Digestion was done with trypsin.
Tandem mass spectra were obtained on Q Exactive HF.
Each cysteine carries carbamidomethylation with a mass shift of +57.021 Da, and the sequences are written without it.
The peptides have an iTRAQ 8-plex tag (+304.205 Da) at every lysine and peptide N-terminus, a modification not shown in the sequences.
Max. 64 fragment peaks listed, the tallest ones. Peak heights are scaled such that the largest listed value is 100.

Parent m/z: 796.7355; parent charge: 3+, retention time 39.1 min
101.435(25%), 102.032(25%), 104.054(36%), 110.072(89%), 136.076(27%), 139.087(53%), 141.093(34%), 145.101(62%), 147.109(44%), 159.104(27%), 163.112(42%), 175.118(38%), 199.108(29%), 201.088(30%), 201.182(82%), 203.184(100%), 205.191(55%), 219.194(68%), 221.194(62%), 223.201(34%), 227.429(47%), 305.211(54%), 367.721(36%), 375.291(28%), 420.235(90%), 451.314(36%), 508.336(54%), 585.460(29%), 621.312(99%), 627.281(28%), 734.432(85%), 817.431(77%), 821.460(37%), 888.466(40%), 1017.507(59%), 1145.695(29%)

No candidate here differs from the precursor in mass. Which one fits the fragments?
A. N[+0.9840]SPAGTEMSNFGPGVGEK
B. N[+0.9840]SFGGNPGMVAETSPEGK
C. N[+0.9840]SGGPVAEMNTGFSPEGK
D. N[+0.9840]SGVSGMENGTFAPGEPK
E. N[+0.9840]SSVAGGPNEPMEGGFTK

Candidate C.

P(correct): 99%
Fragment ions: 451.31 (y1); 508.34 (y2); 734.43 (y4); 367.72 (y4(2+)); 821.46 (y5); 420.24 (b1); 621.31 (b4); 817.43 (b6); 888.47 (b7); 1017.51 (b8); 104.05 (imm. M); 305.21 (cleaved tag)